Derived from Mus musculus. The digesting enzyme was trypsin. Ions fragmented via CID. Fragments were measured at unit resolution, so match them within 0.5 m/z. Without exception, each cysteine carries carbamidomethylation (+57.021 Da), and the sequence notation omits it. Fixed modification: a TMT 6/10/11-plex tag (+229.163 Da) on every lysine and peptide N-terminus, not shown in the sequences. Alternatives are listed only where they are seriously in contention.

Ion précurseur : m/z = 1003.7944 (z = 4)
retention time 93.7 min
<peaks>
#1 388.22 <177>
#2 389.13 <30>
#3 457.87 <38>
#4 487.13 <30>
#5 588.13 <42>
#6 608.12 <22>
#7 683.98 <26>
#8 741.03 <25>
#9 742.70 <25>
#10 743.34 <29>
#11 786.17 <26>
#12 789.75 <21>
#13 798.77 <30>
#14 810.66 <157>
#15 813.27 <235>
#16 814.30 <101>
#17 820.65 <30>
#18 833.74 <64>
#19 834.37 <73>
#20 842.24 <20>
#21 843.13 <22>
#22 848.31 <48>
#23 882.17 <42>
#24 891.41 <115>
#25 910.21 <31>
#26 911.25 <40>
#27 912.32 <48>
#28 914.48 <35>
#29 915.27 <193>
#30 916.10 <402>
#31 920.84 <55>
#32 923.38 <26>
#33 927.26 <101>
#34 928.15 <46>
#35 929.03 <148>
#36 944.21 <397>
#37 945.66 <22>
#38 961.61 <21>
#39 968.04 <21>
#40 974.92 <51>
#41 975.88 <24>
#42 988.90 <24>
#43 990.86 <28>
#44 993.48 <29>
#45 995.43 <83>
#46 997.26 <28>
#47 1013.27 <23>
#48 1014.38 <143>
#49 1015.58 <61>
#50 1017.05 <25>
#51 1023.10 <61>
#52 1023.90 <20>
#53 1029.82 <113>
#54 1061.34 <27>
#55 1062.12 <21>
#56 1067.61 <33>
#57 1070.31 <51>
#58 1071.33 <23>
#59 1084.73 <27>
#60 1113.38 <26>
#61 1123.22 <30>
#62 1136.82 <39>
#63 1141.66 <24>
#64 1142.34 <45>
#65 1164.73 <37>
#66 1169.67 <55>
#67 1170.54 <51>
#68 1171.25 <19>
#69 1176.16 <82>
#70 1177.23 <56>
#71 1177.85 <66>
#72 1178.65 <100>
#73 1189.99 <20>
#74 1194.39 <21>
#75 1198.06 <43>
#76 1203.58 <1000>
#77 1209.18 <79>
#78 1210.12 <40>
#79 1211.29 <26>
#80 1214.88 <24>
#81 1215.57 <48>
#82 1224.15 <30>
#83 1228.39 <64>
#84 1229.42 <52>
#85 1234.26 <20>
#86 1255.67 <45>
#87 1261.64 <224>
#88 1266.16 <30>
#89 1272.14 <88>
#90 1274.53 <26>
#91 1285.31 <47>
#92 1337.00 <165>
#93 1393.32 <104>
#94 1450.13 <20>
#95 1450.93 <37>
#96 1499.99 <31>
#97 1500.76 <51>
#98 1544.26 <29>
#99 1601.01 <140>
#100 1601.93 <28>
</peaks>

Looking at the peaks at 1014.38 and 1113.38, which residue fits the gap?
The residue mass of valine (V) is 99.07, which matches the gap of 99.00.

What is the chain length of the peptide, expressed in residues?
Residues: 33.

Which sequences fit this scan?
LITKPQNLNDAYGPPSNFLEIDVSNPQTVGVGR (0.99)

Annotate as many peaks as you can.
388.22 (y4), 487.13 (y5), 588.13 (y6), 813.27 (y8), 927.26 (y9), 1014.38 (y10), 1113.38 (y11), 1228.39 (y12), 914.48 (b4), 915.27 (b12++), 944.21 (b13++), 1141.66 (b17++), 1272.14 (b19++), 389.13 (y4 13C), 814.30 (y8 13C), 928.15 (y9 13C), 1015.58 (y10 13C), 1229.42 (y12 13C)